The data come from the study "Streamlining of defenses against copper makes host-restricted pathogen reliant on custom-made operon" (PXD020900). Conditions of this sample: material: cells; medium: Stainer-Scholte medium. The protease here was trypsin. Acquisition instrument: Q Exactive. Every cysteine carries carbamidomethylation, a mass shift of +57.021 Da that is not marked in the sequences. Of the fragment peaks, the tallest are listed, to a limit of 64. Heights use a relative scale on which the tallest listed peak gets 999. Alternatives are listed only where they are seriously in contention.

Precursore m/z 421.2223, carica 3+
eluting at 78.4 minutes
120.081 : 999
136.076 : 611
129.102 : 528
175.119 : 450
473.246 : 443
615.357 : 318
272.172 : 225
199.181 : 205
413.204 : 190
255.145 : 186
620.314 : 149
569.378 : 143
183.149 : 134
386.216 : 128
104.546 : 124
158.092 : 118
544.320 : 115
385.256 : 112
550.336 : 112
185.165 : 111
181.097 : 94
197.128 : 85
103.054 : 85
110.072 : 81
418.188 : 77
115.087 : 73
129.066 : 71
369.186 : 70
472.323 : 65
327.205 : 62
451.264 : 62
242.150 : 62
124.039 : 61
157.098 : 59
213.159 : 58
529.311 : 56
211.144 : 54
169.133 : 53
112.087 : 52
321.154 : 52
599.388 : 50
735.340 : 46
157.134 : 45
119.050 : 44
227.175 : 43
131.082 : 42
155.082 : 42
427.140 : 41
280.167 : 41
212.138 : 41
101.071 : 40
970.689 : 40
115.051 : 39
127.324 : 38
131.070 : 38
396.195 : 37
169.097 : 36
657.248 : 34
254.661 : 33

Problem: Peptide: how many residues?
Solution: Residue count: 11.

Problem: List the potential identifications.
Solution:
* KTPLSDFSNPR	confident

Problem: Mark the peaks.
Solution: Imm-F at 120.081 | y1 at 175.119 | y4 at 473.246 | y2 at 272.172 | int. PLSD at 413.204 | y2-NH3 at 255.145 | y5 at 620.314 | y3 at 386.216 | y1-NH3 at 158.092 | y3-NH3 at 369.186 | b3 at 327.205 | Imm-R-NH3 at 112.087 | y6 at 735.340 | b2-H2O at 212.138

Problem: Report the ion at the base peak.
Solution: It is Imm-F at m/z 120.081: the immonium ion of phenylalanine.

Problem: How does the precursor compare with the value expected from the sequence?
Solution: The theoretical m/z is 421.2227, which gives an error of -0.9 ppm.

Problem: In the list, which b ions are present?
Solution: b3.